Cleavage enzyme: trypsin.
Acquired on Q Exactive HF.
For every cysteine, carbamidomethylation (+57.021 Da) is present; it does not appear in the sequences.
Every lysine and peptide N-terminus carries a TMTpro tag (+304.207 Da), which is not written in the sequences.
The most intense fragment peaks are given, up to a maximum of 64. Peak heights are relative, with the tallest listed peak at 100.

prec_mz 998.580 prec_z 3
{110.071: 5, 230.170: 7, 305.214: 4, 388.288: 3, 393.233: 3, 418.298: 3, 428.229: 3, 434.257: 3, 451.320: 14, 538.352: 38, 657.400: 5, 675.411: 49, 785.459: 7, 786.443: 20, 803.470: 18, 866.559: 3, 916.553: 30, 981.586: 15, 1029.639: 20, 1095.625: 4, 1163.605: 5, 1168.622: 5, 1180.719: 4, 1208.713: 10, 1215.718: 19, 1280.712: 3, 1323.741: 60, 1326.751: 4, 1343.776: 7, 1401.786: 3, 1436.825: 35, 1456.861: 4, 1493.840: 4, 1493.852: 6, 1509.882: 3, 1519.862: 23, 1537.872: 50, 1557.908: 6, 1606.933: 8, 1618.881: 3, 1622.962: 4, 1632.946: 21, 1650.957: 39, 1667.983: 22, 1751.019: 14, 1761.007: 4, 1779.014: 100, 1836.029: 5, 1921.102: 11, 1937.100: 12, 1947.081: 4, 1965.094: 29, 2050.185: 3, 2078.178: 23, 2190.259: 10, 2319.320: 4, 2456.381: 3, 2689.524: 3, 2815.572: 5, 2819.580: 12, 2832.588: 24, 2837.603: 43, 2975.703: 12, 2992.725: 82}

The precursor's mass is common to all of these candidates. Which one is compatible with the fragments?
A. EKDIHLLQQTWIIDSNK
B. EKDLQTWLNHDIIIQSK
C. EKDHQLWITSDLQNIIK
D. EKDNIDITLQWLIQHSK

Answer: D

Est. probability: 99%
Interpreted peaks:
b10+: 1779.014
b6+: 1323.741
b8+: 1537.872
y3+: 675.411
b9+: 1650.957
y2+: 538.352
b7+: 1436.825
y5+: 916.553
b11+: 1965.094
b12+: 2078.178
b8-H2O+: 1519.862
b9-H2O+: 1632.946
y6+: 1029.639
y4-NH3+: 786.443
y7+: 1215.718
y4+: 803.470
b3+: 981.586
y1+: 451.320
a10+: 1751.019
a11+: 1937.100
b5+: 1208.713
y8+: 1343.776
y4-H2O+: 785.459
y10+: 1557.908
Imm-H: 110.071
y3-H2O+: 657.400
b10-H2O+: 1761.007
b14+: 2319.320
cleaved tag: 305.214
y9+: 1456.861
a9+: 1622.962
y8-NH3+: 1326.751
a5+: 1180.719
b11-H2O+: 1947.081
b4+: 1095.625
b1+: 434.257
int(LQW): 428.229
y4-H2O++: 393.233
b2+: 866.559
a8+: 1509.882
b15+: 2456.381
a12+: 2050.185